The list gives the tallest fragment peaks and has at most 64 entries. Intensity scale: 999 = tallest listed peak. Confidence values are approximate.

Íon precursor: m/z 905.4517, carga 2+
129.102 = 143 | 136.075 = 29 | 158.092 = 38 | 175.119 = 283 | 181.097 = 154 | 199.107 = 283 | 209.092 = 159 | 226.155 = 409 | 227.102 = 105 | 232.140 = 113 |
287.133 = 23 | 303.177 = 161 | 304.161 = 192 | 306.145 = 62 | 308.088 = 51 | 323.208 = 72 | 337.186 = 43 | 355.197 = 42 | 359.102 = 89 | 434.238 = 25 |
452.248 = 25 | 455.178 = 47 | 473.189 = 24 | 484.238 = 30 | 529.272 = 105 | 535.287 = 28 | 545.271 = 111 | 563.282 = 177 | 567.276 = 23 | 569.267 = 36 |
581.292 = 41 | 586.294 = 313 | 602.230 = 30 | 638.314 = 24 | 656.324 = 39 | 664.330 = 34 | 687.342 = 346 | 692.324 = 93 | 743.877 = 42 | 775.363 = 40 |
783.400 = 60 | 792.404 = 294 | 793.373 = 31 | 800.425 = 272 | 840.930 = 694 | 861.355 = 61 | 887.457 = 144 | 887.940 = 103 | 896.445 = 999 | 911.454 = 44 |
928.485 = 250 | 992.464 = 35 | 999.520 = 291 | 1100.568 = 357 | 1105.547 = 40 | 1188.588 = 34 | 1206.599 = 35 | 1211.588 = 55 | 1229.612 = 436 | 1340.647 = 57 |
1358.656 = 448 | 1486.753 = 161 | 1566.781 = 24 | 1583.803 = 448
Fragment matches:
175.12 y1
232.14 y2
303.18 y3
529.27 y5
586.29 y6
687.34 y7
800.43 y8
928.49 y9
999.52 y10
1100.57 y11
1229.61 y12
1358.66 y13
1486.75 y14
743.88 y14^2+
1583.80 y15
792.40 y15^2+
840.93 y16^2+
227.10 b2
452.25 b4
581.29 b5
158.09 y1-NH3
569.27 y6-NH3
783.40 y8-NH3
911.45 y9-NH3
1340.65 y13-H2O
1566.78 y15-NH3
209.09 b2-H2O
306.15 b3-H2O
434.24 b4-H2O
563.28 b5-H2O
692.32 b6-H2O
793.37 b7-H2O
992.46 b9-H2O
1105.55 b10-H2O
1206.60 b11-H2O
199.11 a2
896.45 p-H2O^2+
226.16 internal PK
323.21 internal PPK
337.19 internal PKE-H2O
355.20 internal PKE
484.24 internal PKEE
656.32 internal PKEETA
Rank 1: EPPKEETAQLTGPEAGR, 0.99
Precursor mass error: -0.9 ppm | Share of listed intensity explained: 85% | Cleavages seen: 15 of 16 | Source protein: Protein PRRC2A (PRRC2A, P48634) | Residues: 884-900 | Measured neutral mass: 1808.889 Da | Order not shown by the fragments: P13-E14

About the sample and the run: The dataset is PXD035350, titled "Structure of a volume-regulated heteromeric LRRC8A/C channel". The study's record names Homo sapiens and Mus musculus. Digestion enzyme: trypsin. The instrument used was Orbitrap Exploris 480.